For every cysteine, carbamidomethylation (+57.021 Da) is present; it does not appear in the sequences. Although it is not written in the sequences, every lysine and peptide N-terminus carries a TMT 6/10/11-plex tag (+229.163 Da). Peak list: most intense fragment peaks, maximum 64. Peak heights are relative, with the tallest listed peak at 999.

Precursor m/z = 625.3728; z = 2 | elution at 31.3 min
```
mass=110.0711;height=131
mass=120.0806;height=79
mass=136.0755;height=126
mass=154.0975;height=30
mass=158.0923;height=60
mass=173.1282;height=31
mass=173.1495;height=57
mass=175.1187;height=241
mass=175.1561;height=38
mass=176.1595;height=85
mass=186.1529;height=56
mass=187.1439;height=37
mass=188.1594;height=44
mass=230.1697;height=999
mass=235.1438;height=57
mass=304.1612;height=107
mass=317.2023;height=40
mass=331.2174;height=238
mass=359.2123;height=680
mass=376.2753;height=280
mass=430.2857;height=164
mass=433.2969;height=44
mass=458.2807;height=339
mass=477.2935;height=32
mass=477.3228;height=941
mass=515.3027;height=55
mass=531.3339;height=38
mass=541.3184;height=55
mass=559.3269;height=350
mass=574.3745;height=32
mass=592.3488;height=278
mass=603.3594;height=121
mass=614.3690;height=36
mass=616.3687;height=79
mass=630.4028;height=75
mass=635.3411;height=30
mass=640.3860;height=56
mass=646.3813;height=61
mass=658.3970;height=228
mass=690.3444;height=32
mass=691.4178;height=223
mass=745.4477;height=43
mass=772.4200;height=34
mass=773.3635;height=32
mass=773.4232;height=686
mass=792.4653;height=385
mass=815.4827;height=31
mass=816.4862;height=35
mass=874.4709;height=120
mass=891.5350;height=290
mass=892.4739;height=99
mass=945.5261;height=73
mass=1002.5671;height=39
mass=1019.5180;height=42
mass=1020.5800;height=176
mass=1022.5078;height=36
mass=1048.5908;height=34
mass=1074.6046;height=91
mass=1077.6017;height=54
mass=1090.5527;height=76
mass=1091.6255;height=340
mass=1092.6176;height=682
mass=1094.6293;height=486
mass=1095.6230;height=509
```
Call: EVTVDTK [0.99]
Modified residues: only the fixed ones
Molecular formula: C49[13C]8H98N10[15N]2O18
Protein match: Cytochrome P450 2J5 (Cyp2j5, O54749)
Location: 382-388
Neutral mass: 1248.731 Da
Residues the ladder does not order: none
Interpreted peaks:
  230.1697 whole tag
  477.3228 y2
  773.4232 b5
  359.2123 b1
  792.4653 y5
  559.3269 b3
  458.2807 b2
  891.5350 y6
  376.2753 y1
  592.3488 y3
  331.2174 a1
  658.3970 b4
  691.4178 y4
  430.2857 a2
  874.4709 b6
  616.3687 prec-H2O++
  630.4028 a4
  640.3860 b4-H2O
  541.3184 b3-H2O
  531.3339 a3

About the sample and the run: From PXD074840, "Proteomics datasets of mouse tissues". Origin (species): Mus musculus. Sample conditions: strain: C57BL/6N; sex: male and female mixed in TMT set. Protein cleavage by trypsin. Spectra were acquired by HCD fragmentation; the instrument was Orbitrap Exploris 240.